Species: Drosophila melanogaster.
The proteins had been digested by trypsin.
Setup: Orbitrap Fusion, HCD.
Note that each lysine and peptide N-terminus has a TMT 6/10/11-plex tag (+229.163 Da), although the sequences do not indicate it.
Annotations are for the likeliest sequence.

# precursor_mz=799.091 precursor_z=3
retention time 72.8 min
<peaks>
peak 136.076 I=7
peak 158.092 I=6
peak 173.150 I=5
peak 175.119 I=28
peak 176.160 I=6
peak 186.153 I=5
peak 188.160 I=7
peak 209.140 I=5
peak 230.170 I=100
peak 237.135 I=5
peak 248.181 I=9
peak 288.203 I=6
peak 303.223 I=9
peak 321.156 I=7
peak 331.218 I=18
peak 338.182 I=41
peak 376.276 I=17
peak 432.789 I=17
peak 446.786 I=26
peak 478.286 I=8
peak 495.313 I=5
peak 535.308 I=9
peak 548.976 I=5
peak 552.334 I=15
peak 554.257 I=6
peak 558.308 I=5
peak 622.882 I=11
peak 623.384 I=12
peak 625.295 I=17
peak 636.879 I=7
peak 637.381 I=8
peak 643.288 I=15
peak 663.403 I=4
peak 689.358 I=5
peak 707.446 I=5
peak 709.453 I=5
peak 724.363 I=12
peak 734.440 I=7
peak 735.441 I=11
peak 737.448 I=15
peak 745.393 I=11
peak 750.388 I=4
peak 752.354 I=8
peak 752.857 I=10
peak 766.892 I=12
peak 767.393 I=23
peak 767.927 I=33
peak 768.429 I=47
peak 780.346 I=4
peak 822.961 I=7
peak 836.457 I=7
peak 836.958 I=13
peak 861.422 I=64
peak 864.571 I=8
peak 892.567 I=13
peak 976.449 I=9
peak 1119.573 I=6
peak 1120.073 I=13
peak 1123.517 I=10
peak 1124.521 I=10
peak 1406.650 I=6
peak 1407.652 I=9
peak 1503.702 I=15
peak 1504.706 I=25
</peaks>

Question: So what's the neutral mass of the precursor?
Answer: Evaluating 3 × (m/z − 1.00728) gives 2394.251 Da.

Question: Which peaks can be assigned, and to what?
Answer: y1 (175.119), y2 (338.182), y4 (554.257), y5 (625.295), y6 (724.363), y7 (861.422), y8 (976.449), y9 (1123.517), y11 (1406.650), y12 (1503.702), y12++ (752.354), b1 (331.218), b2 (478.286), b3 (535.308), b4 (892.567), b4++ (446.786), b5++ (495.313), b7++ (636.879), b9++ (767.927), b10++ (836.457), y1-NH3 (158.092), y2-NH3 (321.156), a1 (303.223), a4 (864.571), internal HV-CO (209.140), internal HV (237.135), internal PPWFD (643.288), internal PPWFDH (780.346), immonium Y (136.076), cleaved tag (230.170), b7++ M+1 (637.381), y12++ M+1 (752.857), b9++ M+1 (768.429), b10++ M+1 (836.958), y9 M+1 (1124.521), y11 M+1 (1407.652), y12 M+1 (1504.706)

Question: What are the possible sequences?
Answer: TFGKPPWFDHVASEYR (confidence 0.99)

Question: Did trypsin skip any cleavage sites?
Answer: The peptide contains none.